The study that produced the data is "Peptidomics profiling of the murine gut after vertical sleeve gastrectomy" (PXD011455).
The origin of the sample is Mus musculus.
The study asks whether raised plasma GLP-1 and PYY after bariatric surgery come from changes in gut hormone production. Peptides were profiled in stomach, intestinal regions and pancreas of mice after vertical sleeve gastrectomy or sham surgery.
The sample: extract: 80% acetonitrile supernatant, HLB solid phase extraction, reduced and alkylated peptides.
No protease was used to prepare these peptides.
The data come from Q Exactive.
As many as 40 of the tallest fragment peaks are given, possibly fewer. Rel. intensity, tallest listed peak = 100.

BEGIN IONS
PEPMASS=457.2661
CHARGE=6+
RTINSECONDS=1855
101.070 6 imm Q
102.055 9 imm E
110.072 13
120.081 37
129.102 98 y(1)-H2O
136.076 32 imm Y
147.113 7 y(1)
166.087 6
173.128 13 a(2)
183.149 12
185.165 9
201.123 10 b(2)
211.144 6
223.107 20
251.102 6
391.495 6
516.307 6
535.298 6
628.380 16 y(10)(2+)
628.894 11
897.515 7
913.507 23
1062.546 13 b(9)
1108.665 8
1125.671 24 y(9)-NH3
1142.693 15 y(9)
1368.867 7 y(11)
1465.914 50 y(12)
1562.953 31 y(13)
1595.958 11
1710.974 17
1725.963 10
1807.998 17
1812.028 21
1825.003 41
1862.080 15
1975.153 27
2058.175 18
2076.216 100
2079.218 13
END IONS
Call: ISYLQREATNPPIIQEEKPKKKK, high, 90%
Formula: C123H208N34O36 | Calculated mass: 2737.5490 Da | Share of listed intensity explained: 41% | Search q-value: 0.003 | Protein: Protein disulfide-isomerase A3 (Pdia3, P27773) | Protein positions: 477-499 | Measured neutral mass: 2737.553 Da | Residues the ladder does not order: I1-S2, Y3-T9, Q15-K22